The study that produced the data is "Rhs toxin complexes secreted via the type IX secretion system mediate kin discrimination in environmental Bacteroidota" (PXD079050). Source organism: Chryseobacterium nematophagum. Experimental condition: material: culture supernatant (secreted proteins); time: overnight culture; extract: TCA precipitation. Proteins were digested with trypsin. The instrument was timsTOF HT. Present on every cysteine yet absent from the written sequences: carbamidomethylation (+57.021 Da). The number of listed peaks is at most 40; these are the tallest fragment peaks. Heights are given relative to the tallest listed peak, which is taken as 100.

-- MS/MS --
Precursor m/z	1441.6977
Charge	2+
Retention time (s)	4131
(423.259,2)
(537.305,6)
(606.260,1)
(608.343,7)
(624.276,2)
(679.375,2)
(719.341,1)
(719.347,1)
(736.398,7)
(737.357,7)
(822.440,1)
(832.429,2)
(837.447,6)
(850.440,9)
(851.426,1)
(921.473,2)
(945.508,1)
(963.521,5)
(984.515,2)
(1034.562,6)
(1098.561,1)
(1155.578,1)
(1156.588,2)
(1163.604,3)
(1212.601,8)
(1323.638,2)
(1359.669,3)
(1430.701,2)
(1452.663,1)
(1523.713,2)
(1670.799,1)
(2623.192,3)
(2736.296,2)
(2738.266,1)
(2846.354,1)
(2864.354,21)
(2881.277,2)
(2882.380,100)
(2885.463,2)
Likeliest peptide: LSEMYLILAECEAFGGNFTGAANYIK 99%
Elemental formula: C130H196N30O40S2; Monoisotopic mass: 2881.3667 Da; Mass error: +4.9 ppm; Explained intensity: 86%; Backbone bonds with an ion: 21 of 25; Taxon: Chryseobacterium nematophagum; Order not shown by the fragments: L1-Y5
Identified fragments: 2882.380 parent, 850.440 b7, 1212.601 y12, 736.398 y7, 737.357 b6, 608.343 y5, 537.305 y4, 1034.562 b9, 837.447 y8, 963.521 b8, 1359.669 y13, 1163.604 b10, 2623.192 b24, 832.429 b7-H2O, 423.259 y3, 1523.713 b13, 1430.701 y14, 984.515 y9, 679.375 y6, 2736.296 b25, 1323.638 b11, 1156.588 y11 isotope, 624.276 b5, 1155.578 y11, 822.440 a7, 1670.799 b14, 606.260 b5-H2O, 1098.561 y10, 1452.663 b12, 719.341 b6-H2O, 945.508 b8-H2O